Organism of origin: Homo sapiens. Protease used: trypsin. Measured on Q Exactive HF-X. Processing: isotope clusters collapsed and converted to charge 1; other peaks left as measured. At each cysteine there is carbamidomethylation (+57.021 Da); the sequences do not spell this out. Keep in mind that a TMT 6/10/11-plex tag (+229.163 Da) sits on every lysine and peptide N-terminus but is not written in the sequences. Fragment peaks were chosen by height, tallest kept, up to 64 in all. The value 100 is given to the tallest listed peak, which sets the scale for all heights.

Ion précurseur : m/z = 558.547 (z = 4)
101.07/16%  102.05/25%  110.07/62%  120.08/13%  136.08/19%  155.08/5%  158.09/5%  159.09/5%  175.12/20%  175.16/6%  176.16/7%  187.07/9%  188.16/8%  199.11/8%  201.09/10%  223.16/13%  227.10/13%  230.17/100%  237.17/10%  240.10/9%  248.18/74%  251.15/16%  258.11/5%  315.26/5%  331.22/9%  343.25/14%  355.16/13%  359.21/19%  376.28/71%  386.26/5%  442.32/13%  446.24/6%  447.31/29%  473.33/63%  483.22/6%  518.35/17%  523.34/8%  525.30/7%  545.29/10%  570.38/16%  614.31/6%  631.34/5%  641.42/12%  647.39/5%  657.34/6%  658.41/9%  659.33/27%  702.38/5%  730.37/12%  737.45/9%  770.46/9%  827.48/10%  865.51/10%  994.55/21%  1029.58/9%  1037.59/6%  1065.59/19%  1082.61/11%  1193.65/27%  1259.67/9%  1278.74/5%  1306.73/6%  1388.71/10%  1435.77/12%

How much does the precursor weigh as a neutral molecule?
2230.159 Da, from (m/z − 1.00728) × 4.

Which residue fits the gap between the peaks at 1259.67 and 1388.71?
A difference of 129.04 is observed; it matches glutamate (E), residue mass 129.04.

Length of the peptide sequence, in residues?
It contains 14 residues.

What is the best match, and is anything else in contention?
EWNALETECHSLKR [very high, 99%]

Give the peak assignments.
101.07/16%[?]  102.05/25%[imm. E]  110.07/62%[imm. H]  120.08/13%[?]  136.08/19%[?]  155.08/5%[?]  158.09/5%[y(1)-NH3]  159.09/5%[imm. W]  175.12/20%[y(1)]  175.16/6%[?]  176.16/7%[?]  187.07/9%[?]  188.16/8%[?]  199.11/8%[?]  201.09/10%[?]  223.16/13%[?]  227.10/13%[?]  230.17/100%[cleaved tag]  237.17/10%[?]  240.10/9%[?]  248.18/74%[?]  251.15/16%[?]  258.11/5%[?]  315.26/5%[?]  331.22/9%[a(1)]  343.25/14%[?]  355.16/13%[?]  359.21/19%[b(1)]  376.28/71%[?]  386.26/5%[?]  442.32/13%[?]  446.24/6%[?]  447.31/29%[?]  473.33/63%[?]  483.22/6%[?]  518.35/17%[?]  523.34/8%[?]  525.30/7%[?]  545.29/10%[b(2)]  570.38/16%[?]  614.31/6%[?]  631.34/5%[a(3)]  641.42/12%[?]  647.39/5%[?]  657.34/6%[?]  658.41/9%[?]  659.33/27%[b(3)]  702.38/5%[a(4)]  730.37/12%[b(4)]  737.45/9%[?]  770.46/9%[?]  827.48/10%[?]  865.51/10%[?]  994.55/21%[?]  1029.58/9%[y(6)]  1037.59/6%[?]  1065.59/19%[?]  1082.61/11%[?]  1193.65/27%[?]  1259.67/9%[y(8)]  1278.74/5%[?]  1306.73/6%[?]  1388.71/10%[y(9)]  1435.77/12%[?]